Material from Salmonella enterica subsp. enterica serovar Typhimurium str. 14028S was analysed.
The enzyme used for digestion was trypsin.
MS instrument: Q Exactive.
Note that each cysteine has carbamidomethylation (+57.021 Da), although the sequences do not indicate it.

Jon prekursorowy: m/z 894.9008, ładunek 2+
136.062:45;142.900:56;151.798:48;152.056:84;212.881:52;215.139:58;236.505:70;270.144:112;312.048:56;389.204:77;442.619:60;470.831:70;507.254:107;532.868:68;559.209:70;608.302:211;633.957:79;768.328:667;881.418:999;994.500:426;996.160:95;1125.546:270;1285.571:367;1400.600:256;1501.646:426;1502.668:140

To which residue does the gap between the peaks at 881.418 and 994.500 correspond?
The spacing of 113.082 matches leucine or isoleucine (L/I), whose residue mass is 113.084.

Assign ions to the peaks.
int IT at 215.139; b(3)-H2O at 270.144; b(4) at 389.204; y(5) at 507.254; y(6) at 608.302; y(7) at 768.328; y(8) at 881.418; y(9) at 994.500; y(10) at 1125.546; y(11) at 1285.571; y(12) at 1400.600; y(13) at 1501.646

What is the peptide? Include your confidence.
- SSITDCMIICTGTSSR (prob. 0.99)

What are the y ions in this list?
y5, y6, y7, y8, y9, y10, y11, y12 and y13.